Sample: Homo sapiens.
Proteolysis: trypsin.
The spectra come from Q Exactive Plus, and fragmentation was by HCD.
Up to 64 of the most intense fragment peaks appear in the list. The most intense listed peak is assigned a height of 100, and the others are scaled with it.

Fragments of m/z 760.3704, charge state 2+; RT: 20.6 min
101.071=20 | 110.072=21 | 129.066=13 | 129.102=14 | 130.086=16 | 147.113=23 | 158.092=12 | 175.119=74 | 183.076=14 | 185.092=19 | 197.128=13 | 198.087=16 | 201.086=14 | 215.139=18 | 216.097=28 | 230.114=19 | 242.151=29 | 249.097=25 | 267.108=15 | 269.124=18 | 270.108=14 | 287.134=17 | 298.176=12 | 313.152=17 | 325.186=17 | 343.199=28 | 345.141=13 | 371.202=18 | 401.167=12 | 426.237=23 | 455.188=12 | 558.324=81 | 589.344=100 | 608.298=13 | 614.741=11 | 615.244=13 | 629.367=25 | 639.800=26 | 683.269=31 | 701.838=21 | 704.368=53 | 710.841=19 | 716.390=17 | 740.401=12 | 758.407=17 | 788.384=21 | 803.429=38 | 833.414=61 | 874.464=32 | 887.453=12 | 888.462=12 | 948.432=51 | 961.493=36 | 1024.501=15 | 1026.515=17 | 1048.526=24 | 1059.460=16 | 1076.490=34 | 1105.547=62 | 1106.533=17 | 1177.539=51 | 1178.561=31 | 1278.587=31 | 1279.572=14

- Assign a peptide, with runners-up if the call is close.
  GALTTQDEN[+0.9840]GQTKR
Confidence: 99%

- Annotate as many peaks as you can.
  y1 = 175.12, y5 = 589.34, y6 = 704.37, y7 = 833.41, y8 = 948.43, y9 = 1076.49, y10 = 1177.54, y11 = 1278.59, y11(2+) = 639.80, b2 = 129.07, b3 = 242.15, b4 = 343.20, y1-NH3 = 158.09, y9-NH3 = 1059.46, b4-H2O = 325.19, b5-H2O = 426.24, a2 = 101.07, internal-GQT-H2O = 269.12, internal-GQT = 287.13, internal-TQD = 345.14

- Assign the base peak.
  mz=589.344; ion=y5; description=the last 5 residues (GQTKR), charge 1+

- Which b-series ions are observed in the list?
  b2, b3 and b4.

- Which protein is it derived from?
  A-kinase anchor protein 8-like (AKAP8L, Q9ULX6), residues 350 to 363.